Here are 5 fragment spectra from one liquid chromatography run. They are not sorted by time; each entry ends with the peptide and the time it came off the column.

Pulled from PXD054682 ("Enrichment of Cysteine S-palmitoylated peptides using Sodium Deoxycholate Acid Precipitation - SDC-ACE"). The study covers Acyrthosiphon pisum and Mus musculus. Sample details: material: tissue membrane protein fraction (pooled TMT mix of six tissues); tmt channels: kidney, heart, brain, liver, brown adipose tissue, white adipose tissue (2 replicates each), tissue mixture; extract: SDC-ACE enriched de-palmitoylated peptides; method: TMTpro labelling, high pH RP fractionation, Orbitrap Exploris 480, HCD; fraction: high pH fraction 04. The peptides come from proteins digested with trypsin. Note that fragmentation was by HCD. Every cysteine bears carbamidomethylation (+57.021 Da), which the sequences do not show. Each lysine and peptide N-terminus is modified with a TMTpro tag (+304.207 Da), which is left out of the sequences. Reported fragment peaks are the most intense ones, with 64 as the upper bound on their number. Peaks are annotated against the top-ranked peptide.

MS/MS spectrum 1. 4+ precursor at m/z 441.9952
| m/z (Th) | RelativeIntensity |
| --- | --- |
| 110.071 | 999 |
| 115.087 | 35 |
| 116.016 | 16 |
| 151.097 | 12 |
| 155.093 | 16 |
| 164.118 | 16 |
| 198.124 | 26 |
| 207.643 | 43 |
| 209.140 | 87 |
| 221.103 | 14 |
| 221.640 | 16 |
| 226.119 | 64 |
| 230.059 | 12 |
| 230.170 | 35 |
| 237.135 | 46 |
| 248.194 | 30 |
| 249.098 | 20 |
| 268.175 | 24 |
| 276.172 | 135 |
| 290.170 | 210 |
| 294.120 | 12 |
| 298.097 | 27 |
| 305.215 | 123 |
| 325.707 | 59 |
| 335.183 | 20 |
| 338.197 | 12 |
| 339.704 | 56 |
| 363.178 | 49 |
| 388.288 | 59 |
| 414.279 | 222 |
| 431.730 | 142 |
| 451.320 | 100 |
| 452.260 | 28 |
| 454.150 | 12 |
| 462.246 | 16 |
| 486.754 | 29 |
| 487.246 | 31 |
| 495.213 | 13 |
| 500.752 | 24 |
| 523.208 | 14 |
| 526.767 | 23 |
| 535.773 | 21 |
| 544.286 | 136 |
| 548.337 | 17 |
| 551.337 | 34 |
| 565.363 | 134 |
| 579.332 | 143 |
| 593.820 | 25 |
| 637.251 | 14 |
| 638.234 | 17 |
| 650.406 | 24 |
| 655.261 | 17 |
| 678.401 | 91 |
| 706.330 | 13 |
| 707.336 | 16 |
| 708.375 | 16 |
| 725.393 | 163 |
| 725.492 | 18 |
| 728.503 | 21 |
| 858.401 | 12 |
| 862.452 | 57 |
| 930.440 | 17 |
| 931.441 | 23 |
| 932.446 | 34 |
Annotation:
110.071 immonium H
198.124 internal PQ-CO
209.140 internal HV-CO
221.640 b1 2+
226.119 internal PQ
237.135 internal HV
290.170 b2 2+
298.097 internal HC
305.215 intact tag
339.704 b3 2+
363.178 internal PQH
414.279 a1
431.730 y4 2+
451.320 y1
452.260 b5 2+
462.246 internal HVPQ
487.246 y5-NH3 2+
523.208 internal PQHC
535.773 y6-NH3 2+
544.286 y6 2+
548.337 y2-NH3
551.337 a2
565.363 y2
579.332 b2
593.820 y7 2+
637.251 internal PQHCN
650.406 a3
678.401 b3
725.393 y3
862.452 y4
First choice: HHVPQHCNK
How sure: secure
tR = 24.2 min

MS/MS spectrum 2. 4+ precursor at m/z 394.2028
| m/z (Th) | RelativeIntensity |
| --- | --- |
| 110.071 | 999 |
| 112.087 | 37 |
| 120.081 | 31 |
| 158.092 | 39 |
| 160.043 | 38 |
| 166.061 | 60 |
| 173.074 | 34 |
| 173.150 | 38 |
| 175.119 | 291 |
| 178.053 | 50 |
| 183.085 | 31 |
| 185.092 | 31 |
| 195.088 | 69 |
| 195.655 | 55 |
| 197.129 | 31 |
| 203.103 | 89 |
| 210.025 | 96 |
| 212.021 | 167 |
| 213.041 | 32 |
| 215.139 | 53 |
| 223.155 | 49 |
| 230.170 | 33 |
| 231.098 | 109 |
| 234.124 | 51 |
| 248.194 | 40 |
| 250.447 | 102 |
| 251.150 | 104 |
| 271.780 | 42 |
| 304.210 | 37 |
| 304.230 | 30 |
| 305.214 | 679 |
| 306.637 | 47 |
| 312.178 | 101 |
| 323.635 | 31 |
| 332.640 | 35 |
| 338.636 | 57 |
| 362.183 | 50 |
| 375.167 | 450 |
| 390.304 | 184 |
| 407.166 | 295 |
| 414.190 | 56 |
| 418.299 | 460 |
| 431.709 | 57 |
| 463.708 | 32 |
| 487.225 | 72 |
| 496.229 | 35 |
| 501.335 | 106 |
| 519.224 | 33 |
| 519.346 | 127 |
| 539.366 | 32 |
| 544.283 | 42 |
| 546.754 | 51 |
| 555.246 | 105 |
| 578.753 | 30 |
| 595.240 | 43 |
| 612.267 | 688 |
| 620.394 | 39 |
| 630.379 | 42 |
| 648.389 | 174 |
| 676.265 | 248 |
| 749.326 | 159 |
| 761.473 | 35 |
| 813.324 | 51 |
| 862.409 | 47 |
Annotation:
110.071 immonium H
112.087 immonium R-NH3
158.092 y1-NH3
175.119 y1
195.088 internal HG
203.103 internal TE-CO
223.155 internal LH-CO
231.098 internal TE
251.150 internal LH
271.780 y6 3+
305.214 intact tag
306.637 y5-CH4SO 2+
312.178 y2
338.636 y5 2+
375.167 y6-CH4SO 2+
390.304 a1
407.166 y6 2+
418.299 b1
431.709 y7-CH4SO 2+
463.708 y7 2+
501.335 b2-H2O
519.224 y8-H2O 2+
519.346 b2
546.754 y9-CH4SO 2+
555.246 y4-CH4SO
578.753 y9 2+
612.267 y5-CH4SO
620.394 a3
630.379 b3-H2O
648.389 b3
676.265 y5
749.326 y6-CH4SO
761.473 b4
813.324 y6
862.409 y7-CH4SO
First choice: LTELHGCM[+15.9949]HR
How sure: secure
tR = 40.7 min

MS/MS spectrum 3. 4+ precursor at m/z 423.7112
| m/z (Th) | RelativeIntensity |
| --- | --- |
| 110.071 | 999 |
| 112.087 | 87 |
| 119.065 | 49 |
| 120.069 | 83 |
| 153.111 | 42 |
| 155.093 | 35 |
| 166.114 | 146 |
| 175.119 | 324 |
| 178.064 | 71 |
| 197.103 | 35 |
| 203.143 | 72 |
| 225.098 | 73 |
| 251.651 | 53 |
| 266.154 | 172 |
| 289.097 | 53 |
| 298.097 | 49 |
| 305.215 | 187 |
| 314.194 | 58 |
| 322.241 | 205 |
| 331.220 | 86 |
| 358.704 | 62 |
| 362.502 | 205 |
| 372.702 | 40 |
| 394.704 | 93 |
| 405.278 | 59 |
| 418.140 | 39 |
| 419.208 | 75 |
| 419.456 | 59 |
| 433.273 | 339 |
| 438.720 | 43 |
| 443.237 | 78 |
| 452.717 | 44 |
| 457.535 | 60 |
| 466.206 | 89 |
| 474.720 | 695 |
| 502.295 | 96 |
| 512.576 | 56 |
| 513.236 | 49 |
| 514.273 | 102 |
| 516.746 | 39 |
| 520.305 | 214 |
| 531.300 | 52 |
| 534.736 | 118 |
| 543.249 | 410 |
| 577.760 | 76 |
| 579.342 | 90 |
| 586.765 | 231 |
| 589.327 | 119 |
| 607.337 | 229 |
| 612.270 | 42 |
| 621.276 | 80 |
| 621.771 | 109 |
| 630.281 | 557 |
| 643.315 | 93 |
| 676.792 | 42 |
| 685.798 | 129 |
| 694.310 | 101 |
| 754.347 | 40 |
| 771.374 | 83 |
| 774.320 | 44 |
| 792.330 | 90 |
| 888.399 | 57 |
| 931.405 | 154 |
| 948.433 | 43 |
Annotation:
110.071 immonium H
112.087 immonium R-NH3
166.114 y2 2+
175.119 y1
197.103 internal SH-CO
225.098 internal SH
266.154 y4 2+
289.097 internal CQ
298.097 internal HC
305.215 intact tag
314.194 y2-NH3
331.220 y2
362.502 y8 3+
372.702 b4 2+
394.704 y6 2+
405.278 a1
418.140 internal CQE
419.208 prec-H2O 4+
419.456 prec-NH3 4+
433.273 b1
443.237 y3-NH3
452.717 b5 2+
466.206 y7-NH3 2+
474.720 y7 2+
502.295 b2-H2O
514.273 y4-NH3
516.746 b6 2+
520.305 b2
531.300 y4
534.736 y8-NH3 2+
543.249 y8 2+
577.760 y9-H2O 2+
579.342 a3
586.765 y9 2+
589.327 b3-H2O
607.337 b3
621.276 y10-H2O 2+
621.771 y10-NH3 2+
630.281 y10 2+
643.315 y5-NH3
771.374 y6-NH3
931.405 y7-NH3
948.433 y7
First choice: QSSHCQEAERR
How sure: secure
tR = 16.3 min

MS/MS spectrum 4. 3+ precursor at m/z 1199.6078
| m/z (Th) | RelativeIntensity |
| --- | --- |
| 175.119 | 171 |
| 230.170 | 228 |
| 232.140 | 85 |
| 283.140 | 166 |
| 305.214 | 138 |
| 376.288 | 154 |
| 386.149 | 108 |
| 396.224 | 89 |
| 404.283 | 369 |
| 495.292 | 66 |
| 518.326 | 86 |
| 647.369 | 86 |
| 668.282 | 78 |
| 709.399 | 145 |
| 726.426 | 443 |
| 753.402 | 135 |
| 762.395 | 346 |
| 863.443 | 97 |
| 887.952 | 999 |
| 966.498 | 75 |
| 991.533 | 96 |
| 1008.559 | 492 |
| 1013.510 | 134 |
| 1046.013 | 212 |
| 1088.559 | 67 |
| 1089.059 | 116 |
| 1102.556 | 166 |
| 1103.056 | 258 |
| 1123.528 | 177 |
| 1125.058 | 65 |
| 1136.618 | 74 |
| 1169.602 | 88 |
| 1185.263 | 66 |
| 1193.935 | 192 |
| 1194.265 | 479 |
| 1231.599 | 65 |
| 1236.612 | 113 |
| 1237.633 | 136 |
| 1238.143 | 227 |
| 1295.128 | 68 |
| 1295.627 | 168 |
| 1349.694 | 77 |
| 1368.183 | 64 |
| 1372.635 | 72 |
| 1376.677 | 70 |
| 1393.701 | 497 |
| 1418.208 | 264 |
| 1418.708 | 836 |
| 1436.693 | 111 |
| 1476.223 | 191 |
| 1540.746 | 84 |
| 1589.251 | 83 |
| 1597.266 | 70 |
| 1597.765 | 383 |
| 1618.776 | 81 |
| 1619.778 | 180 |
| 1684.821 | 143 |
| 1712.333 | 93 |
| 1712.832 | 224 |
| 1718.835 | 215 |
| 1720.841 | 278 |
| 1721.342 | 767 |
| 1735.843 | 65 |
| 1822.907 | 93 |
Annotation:
175.119 y1
232.140 y2
283.140 internal QPG
305.214 intact tag
376.288 a1
386.149 internal PCQ
396.224 internal PGQL
404.283 b1
495.292 internal PGQLV
518.326 b2
647.369 b3
668.282 internal PCQPGQ
709.399 y7-NH3
726.426 y7
753.402 b10 2+
762.395 b4
863.443 b5
887.952 b13 2+
991.533 y10-NH3
1008.559 y10
1046.013 b16 2+
1102.556 b17 2+
1103.056 b17 2+ M+1
1123.528 b7
1136.618 y11
1193.935 prec-NH3 3+
1194.265 prec-NH3 3+ M+1
1236.612 b8
1237.633 y23 2+
1238.143 y23 2+ M+1
1295.128 b20 2+
1295.627 b20 2+ M+1
1349.694 b9
1376.677 y13-NH3
1393.701 y13
1418.208 y26 2+
1418.708 y26 2+ M+1
1597.266 y29 2+
1822.907 y17
First choice: VNEDTMELIRGPDGVCIPCQPGQPGQLVGR
How sure: secure
tR = 83.0 min

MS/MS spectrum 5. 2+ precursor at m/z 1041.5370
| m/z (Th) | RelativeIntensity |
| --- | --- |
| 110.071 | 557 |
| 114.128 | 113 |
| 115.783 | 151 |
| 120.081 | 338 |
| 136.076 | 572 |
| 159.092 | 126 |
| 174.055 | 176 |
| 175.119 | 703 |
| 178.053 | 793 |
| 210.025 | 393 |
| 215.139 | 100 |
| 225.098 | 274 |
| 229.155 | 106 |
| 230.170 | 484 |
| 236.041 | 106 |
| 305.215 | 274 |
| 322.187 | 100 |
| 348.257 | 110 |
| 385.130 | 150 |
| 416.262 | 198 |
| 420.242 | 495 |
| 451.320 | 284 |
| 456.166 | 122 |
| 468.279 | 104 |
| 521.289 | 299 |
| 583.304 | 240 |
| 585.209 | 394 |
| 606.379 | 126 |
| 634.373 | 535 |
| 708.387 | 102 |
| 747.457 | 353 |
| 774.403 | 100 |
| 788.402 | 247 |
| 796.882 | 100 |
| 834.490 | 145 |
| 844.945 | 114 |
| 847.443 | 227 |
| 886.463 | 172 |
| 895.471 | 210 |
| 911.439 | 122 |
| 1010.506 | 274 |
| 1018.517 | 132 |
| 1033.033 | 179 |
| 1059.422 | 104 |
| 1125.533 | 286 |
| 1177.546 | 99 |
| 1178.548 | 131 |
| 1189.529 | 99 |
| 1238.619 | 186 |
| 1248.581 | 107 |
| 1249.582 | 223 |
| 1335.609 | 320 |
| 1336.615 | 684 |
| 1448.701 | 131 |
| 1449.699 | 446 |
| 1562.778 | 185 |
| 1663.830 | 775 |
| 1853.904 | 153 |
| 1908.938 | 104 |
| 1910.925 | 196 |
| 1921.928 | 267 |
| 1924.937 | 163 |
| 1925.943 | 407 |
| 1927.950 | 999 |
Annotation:
159.092 immonium W
175.119 y1
305.215 intact tag
416.262 y3
420.242 b1
521.289 b2
606.379 a3
634.373 b3
747.457 b4
834.490 b5
1177.546 y9
1178.548 y9 M+1
1248.581 y10
1335.609 y11
1448.701 y12
First choice: DTLISACASQWEQLR
How sure: secure
tR = 81.5 min